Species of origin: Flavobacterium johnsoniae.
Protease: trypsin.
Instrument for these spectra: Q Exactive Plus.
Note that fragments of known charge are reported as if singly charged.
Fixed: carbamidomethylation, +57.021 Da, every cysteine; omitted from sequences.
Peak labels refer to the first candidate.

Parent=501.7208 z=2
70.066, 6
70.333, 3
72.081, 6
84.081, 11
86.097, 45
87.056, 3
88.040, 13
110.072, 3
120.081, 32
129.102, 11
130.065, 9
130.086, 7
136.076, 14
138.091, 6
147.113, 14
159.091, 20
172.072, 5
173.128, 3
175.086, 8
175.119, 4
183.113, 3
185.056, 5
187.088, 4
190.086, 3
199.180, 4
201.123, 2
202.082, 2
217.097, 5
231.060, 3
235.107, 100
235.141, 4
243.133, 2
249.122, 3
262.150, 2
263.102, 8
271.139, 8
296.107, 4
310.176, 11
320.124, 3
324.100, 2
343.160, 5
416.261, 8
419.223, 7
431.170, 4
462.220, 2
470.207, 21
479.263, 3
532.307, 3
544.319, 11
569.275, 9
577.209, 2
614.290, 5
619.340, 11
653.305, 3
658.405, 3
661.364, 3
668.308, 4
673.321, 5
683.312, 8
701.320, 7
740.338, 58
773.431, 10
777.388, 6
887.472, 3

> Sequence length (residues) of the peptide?
Length: 8 residues.

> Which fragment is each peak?
a2: 235.11
y6: 740.34
F immonium: 120.08
y3: 470.21
Y immonium: 136.08
y1: 147.11
a1: 88.04
y2: 310.18
y1-H2O: 129.10
K-NH3 immonium: 84.08
y4: 569.28
y5: 683.31
b2: 263.10
int GNV: 271.14
y1-NH3: 130.09
V immonium: 72.08
int GN: 172.07
int CY-CO: 296.11
int GNVC: 431.17
N immonium: 87.06
b3: 320.12
int CY: 324.10

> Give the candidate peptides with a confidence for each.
{"DFGNVCYK": "high"}